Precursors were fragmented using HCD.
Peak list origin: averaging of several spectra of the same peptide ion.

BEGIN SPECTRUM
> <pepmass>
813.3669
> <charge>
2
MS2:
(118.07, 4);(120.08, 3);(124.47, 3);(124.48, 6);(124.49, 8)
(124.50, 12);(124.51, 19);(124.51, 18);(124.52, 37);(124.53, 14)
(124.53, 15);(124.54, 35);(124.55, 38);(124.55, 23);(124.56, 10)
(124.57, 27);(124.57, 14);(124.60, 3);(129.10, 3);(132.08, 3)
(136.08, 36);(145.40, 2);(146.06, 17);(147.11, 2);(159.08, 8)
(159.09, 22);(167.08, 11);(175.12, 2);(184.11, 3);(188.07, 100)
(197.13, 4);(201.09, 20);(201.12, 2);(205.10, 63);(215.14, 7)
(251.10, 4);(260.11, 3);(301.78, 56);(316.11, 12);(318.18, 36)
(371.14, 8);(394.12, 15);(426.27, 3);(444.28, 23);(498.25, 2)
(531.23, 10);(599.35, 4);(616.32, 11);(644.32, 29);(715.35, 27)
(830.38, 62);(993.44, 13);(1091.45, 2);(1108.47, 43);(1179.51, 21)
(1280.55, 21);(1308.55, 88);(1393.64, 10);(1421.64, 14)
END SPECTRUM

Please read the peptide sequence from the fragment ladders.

Precursor m/z = 813.3669, charge = 2+, neutral mass = 1624.719 Da.

b ions read from the N-terminal end; the starting point is a proton (1.007):
b ion 531.23: +530.22 = a gap (residues unknown)
b ion 644.32: +113.09 = L/I
b ion 715.35: +71.03 = A
b ion 830.38: +115.03 = D
b ion 993.44: +163.06 = Y
b ion 1108.47: +115.03 = D
b ion 1179.51: +71.04 = A
b ion 1308.55: +129.04 = E
b ion 1421.64: +113.09 = L/I
What is left from the last b ion to MH+ less water: 186.08 = W

So far the sequence reads <530.22>LADYDAELW, with masses in place of the unread parts. Leu and Ile weigh the same, so both are written L.

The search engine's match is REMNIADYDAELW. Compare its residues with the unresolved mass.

REMN weighs 530.227, for the gap of 530.22.
The whole peptide comes to 1624.719 Da, against 1624.719 measured.

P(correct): 0.99
Peaks accounted for:
136.08,immonium Y
159.09,immonium W
201.09,int AE
205.10,y1
316.11,int DAE
318.18,y2
394.12,int DYD
531.23,b4
616.32,a5
644.32,b5
715.35,b6
830.38,b7
993.44,b8
1091.45,b9-NH3
1108.47,b9
1179.51,b10
1280.55,a11
1308.55,b11
1393.64,a12
1421.64,b12